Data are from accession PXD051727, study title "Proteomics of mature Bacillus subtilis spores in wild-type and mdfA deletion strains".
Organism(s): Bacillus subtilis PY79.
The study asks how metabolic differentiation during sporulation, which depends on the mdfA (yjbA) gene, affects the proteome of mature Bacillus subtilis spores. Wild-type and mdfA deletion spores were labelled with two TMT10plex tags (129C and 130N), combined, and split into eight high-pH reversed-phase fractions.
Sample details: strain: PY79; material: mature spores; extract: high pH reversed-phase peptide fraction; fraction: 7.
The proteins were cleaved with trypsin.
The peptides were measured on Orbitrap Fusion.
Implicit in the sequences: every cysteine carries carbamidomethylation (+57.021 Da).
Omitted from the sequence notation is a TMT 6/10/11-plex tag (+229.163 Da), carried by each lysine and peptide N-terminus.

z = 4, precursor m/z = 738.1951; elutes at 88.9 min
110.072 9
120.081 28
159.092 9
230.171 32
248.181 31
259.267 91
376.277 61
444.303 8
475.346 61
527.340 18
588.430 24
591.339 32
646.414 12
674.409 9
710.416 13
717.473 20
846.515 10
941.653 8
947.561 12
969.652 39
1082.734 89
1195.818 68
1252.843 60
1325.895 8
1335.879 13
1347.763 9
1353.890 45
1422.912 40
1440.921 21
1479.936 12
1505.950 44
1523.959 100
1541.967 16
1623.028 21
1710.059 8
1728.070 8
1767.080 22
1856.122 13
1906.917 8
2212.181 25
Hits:
#1 AKPTILIGTSTVSGAFTEEIVK [firm]
Chemical formula: C126[13C]12H232N27[15N]3O39; Precursor error: +3.6 ppm; Matched intensity: 72%; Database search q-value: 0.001; From protein: NAD-dependent malic enzyme 3 (malS, O34389); Order not fixed by the main ion series: A1-I5, V12-S13, G14-A15
Assigned peaks:
mz,ion
120.081,F immonium
230.171,cleaved tag
376.277,y1+
475.346,y2+
588.430,y3+
717.473,y4+
846.515,y5+
941.653,a5+
947.561,y6+
969.652,b5+
1082.734,b6+
1195.818,b7+
1252.843,b8+
1325.895,a9+
1335.879,b9-H2O+
1353.890,b9+
1422.912,b10-H2O+
1440.921,b10+
1523.959,b11-H2O+
1541.967,b11+
1623.028,b12-H2O+
1710.059,b13-H2O+
1728.070,b13+
1767.080,b14-H2O+
1856.122,b15+